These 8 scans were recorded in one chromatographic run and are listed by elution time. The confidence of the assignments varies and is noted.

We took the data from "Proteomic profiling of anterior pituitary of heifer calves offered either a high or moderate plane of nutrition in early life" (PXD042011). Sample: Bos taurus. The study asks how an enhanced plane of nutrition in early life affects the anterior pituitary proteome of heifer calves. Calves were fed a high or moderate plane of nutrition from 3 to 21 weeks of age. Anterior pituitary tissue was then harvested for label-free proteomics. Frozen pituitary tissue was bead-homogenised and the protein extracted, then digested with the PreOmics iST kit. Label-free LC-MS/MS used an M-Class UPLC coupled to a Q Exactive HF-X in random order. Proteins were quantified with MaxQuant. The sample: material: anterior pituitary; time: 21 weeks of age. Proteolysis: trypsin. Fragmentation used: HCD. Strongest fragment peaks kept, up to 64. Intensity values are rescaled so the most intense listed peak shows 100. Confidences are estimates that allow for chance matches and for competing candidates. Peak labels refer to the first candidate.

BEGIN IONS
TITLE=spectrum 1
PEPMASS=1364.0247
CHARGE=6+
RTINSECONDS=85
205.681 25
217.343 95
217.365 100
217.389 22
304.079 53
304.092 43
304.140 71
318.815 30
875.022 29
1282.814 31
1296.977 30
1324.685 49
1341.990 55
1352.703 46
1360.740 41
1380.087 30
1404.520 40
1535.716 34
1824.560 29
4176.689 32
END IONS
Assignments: none made
ID: no peptide assigned

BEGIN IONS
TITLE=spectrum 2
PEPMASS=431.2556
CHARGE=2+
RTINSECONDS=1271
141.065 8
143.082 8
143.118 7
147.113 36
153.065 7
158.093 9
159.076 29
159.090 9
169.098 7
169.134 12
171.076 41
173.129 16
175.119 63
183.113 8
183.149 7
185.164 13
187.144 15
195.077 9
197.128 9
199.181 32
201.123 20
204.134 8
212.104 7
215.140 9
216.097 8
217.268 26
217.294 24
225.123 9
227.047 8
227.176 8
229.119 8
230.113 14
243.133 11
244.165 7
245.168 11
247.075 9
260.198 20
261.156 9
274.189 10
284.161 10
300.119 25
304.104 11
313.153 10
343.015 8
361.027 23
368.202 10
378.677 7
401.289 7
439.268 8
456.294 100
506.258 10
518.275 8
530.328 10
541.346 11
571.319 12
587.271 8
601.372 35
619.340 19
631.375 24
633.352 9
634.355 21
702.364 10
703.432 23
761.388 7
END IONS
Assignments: none made
ID: none found

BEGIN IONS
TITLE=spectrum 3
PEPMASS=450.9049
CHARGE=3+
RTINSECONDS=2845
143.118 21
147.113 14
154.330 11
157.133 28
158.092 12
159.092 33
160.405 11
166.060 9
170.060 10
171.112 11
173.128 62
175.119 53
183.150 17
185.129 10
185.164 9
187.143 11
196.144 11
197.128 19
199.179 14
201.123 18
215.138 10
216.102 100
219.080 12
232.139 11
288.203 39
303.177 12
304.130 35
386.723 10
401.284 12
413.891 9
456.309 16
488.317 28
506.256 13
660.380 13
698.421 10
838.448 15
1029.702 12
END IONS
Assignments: none made
ID: unknown

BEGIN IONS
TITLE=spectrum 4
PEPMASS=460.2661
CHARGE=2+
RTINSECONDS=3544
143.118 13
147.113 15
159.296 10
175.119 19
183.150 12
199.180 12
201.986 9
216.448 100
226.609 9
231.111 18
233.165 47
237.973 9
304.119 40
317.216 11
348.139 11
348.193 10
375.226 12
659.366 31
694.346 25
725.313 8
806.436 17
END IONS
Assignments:
- y1, 147.113
- y3, 375.226
- y6, 659.366
- y7, 806.436
- a2, 233.165
ID: LFGNILDK
Reliability: 80%
Lower-ranked matches: nothing close

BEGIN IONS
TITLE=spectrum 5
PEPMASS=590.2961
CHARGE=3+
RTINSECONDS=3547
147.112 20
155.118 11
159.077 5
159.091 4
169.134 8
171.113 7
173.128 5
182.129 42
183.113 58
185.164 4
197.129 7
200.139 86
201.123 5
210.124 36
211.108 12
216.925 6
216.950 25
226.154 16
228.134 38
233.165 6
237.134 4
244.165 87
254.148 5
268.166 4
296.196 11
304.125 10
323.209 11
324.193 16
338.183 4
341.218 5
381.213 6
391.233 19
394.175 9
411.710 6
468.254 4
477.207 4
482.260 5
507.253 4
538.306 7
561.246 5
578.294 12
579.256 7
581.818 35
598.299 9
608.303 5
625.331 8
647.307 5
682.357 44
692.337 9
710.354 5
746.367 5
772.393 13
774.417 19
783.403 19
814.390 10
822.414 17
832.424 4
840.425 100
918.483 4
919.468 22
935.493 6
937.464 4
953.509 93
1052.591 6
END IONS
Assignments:
- y1, 147.112
- y3, 394.175
- y4, 507.253
- y5, 578.294
- y7, 774.417
- b2, 237.134
- b3, 338.183
- b5, 598.299
- y8-18, 919.468
- b7-18, 814.390
ID: HVTPYFSYPVAISC(+57.02)K
Reliability: 90%
Lower-ranked matches: nothing close
Modifications: carbamidomethylation on C14; Calculated mass: 1767.8654 Da; Precursor mass error: +0.6 ppm; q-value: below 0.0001; Order taken from the database: H1-V2, P4-Y5, F6-Y8, P9-V10, S13-C14

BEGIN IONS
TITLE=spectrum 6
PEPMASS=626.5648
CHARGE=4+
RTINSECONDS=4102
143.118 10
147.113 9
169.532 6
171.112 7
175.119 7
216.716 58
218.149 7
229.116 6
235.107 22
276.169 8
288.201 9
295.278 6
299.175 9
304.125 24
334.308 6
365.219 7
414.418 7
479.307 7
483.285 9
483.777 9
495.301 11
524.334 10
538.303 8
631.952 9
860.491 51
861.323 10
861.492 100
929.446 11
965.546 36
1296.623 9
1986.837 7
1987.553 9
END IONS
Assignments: none made
ID: unidentified

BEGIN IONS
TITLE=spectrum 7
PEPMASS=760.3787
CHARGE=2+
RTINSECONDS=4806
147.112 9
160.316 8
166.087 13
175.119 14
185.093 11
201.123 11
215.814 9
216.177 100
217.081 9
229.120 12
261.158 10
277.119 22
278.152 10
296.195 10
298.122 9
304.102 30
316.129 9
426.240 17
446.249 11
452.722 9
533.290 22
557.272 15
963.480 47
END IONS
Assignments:
- y1, 147.112
- y2, 278.152
- y8, 963.480
- b3, 316.129
- b5, 557.272
- b3-18, 298.122
- int PVV, 296.195
ID: MPSLQPVVMC(+57.02)VMK
Reliability: 85%
Lower-ranked matches: nothing close
Modifications: carbamidomethylation on C10; Calculated mass: 1518.7431 Da; Precursor mass error: -0.1 ppm; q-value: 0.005; Order taken from the database: M1-S3, L4-Q5, P6-V11

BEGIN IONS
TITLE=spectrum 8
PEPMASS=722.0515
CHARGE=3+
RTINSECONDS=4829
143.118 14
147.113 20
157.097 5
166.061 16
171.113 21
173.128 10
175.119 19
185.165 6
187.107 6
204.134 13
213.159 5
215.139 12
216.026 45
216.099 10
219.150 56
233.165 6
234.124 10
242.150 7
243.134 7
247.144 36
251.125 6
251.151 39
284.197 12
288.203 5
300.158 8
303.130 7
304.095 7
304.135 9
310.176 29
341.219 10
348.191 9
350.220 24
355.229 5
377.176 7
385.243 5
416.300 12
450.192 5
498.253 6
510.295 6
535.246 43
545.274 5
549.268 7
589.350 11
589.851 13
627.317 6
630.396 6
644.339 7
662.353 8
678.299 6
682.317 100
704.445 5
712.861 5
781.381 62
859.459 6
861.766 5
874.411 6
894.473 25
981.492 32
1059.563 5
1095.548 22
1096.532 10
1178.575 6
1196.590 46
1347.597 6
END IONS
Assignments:
- y1, 147.113
- y2, 204.134
- y6, 678.299
- b2, 251.151
- b3, 350.220
- b6, 704.445
- y2-17, 187.107
ID: IHVLQILGQSFHLTEEDGK
Reliability: 90%
Lower-ranked matches: nothing close
Modifications: none; Calculated mass: 2163.1324 Da; Precursor mass error: +0.1 ppm; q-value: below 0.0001; Order taken from the database: I1-H2, L4-I6, L7-L13, T14-D17
Another precursor seems to contribute: VFTNSLVFGTSDR [z=2] - y1 175.119, b2 247.144, b3 348.191, y3 377.176, y5 535.246, b5 549.268, b6 662.353, y6 682.317, y7 781.381, y8 894.473, y10 1095.548, y11 1196.590